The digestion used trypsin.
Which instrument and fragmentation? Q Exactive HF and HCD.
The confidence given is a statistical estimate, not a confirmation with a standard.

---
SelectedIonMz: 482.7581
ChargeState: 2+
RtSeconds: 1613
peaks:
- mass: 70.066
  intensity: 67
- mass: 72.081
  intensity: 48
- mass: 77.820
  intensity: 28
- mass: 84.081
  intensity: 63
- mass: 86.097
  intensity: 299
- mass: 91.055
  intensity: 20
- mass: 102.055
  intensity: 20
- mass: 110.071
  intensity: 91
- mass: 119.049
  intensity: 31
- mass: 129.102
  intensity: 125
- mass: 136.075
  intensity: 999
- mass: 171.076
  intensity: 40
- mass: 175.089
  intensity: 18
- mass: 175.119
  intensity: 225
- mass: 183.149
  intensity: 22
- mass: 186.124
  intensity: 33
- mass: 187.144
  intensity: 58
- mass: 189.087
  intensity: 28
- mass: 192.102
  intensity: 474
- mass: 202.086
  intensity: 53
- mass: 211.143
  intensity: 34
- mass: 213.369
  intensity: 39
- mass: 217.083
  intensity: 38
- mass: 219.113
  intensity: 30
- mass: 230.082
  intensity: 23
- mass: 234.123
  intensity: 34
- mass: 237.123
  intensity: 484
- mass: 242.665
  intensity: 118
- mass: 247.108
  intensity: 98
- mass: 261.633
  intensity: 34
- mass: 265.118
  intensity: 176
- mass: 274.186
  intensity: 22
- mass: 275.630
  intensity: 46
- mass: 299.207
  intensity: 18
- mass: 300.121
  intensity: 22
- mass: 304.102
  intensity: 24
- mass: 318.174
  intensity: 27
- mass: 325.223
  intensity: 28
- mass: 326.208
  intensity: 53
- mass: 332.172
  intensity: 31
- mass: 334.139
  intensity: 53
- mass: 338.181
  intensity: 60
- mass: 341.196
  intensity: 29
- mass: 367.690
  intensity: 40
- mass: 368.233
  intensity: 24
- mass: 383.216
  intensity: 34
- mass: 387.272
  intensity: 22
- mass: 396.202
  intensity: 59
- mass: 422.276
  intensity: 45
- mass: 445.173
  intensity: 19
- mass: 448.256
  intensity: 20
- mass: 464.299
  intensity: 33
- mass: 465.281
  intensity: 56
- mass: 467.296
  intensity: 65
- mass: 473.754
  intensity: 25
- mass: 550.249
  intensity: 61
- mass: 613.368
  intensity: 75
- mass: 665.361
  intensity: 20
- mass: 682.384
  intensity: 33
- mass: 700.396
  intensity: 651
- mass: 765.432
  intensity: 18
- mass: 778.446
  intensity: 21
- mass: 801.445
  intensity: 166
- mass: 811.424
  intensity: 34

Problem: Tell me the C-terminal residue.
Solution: Arginine, symbol R.

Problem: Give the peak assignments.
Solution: 136.075 (Imm-Y), 700.396 (y6), 237.123 (a2), 86.097 (Imm-L/I), 175.119 (y1), 265.118 (b2), 801.445 (y7), 242.665 (y4^2+), 247.108 (b2-H2O), 613.368 (y5), 70.066 (Imm-P), 467.296 (y4-NH3), 334.139 (b3-H2O), 72.081 (Imm-V), 171.076 (internal TS-H2O), 217.083 (internal SE), 211.143 (internal PL), 682.384 (y6-H2O), 189.087 (internal TS), 473.754 (p-H2O^2+), 274.186 (y2), 183.149 (internal PL-CO), 387.272 (y3), 102.055 (Imm-E)

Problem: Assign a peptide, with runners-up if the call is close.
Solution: YTSEPLVR 0.99